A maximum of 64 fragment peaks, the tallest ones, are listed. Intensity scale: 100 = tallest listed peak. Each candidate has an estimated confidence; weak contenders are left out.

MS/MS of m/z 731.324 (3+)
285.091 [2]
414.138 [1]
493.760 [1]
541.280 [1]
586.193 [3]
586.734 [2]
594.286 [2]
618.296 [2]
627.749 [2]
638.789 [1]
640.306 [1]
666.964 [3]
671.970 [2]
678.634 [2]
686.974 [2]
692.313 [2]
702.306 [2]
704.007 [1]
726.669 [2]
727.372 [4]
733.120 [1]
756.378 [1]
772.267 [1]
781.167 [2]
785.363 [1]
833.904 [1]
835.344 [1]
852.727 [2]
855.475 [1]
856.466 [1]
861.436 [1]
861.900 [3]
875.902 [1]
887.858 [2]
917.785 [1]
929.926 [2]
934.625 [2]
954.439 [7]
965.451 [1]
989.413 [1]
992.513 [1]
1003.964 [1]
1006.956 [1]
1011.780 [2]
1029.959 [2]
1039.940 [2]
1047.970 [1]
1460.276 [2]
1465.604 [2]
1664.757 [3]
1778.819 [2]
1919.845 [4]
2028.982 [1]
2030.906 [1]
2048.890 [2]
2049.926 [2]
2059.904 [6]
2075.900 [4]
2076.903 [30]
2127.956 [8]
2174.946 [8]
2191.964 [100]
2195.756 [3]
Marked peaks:
727.37	y8
992.51	y10
1778.82	y18
954.44	y19++
414.14	b3
586.19	b5
772.27	b7
1465.60	b13
2076.90	b20
2059.90	b20-NH3
1029.96	b20-H2O++
2048.89	a20
2191.96	parent
Proposed peptides:
  M[Oxidation]HEGDEGPGHHHKPGLGEGTP (fairly confident)
Formula: C91H134N30O32S; Monoisotopic mass: 2190.9501 Da; Intensity explained: 62%; Bond coverage: 7 of 20; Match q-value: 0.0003; From protein: Protein S100-A9 (S100A9, P06702); Residues: 94-114; Precursor neutral mass: 2190.950 Da; Order taken from the database: M1-H2, G4-D5, E6-G7, P8-H11, H12-K13, P14-T20

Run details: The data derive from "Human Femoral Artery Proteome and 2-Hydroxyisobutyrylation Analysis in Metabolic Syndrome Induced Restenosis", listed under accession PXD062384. Taxonomy: Homo sapiens. The study examines how metabolic syndrome relates to restenosis after stenting in peripheral arterial disease, profiling the proteome and lysine 2-hydroxyisobutyrylation (Khib) in human femoral artery tissue. Whole-proteome and Khib-modified peptide analyses were performed on restenotic vessels from patients with and without metabolic syndrome. Peptides were produced with trypsin as the protease. Source instrument: timsTOF Pro. Peaks come from MaxQuant's processed lists, in which most multiply charged fragments are given as 1+.